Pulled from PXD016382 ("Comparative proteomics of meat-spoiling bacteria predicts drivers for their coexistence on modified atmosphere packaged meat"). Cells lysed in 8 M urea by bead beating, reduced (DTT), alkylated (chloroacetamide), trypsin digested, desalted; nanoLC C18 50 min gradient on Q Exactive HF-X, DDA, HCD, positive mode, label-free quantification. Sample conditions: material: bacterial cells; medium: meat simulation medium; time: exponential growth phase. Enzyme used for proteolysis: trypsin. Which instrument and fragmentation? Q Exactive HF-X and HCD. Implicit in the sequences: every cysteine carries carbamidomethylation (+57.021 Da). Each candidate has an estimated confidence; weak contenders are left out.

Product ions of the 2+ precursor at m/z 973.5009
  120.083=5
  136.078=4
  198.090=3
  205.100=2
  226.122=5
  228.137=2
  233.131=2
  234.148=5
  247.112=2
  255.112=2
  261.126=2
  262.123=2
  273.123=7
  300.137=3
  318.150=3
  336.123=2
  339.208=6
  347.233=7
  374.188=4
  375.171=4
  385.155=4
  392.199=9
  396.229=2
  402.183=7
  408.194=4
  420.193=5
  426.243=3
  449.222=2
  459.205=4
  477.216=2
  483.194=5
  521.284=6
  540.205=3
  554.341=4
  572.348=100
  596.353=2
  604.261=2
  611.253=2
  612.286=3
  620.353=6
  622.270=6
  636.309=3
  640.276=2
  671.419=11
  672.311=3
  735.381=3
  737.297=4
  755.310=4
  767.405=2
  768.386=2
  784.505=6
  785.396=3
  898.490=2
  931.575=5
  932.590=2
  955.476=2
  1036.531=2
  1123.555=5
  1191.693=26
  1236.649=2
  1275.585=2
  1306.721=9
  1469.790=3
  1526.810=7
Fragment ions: 120.083 is immonium F; 136.078 is immonium Y; 198.090 is b3-H2O; 205.100 is int. GF; 226.122 is int. PQ; 233.131 is int. PY-CO; 234.148 is y2; 255.112 is b4-H2O; 261.126 is int. PY; 262.123 is int. GFG; 273.123 is b4; 336.123 is int. GYD; 339.208 is int. PQL; 347.233 is y3; 392.199 is a5; 402.183 is b5-H2O; 408.194 is int. PYF; 420.193 is b5; 426.243 is int. PQLS; 449.222 is a6; 459.205 is b6-H2O; 477.216 is b6; 483.194 is int. FGYD; 521.284 is int. PYFL; 554.341 is y5-H2O; 572.348 is y5; 596.353 is y10^2+; 612.286 is a7; 620.353 is int. PYFLV; 622.270 is b7-H2O; 640.276 is b7; 671.419 is y6; 737.297 is b8-H2O; 755.310 is b8; 784.505 is y7; 931.575 is y8; 1191.693 is y10; 1275.585 is b12; 1306.721 is y11; 1469.790 is y12; 1526.810 is y13
Interpretation: GSAGFGYDPYFLVPQLSK, secure, 99%
Modified residues: none | Elemental formula: C93H132N20O26 | Precursor error: +12.9 ppm | Cleavages seen: 11 of 17 | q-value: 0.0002 | Organism: Brochothrix thermosphacta | Order not fixed by the main ion series: G1-G4, P9-Y10, P14-Q15, S17-K18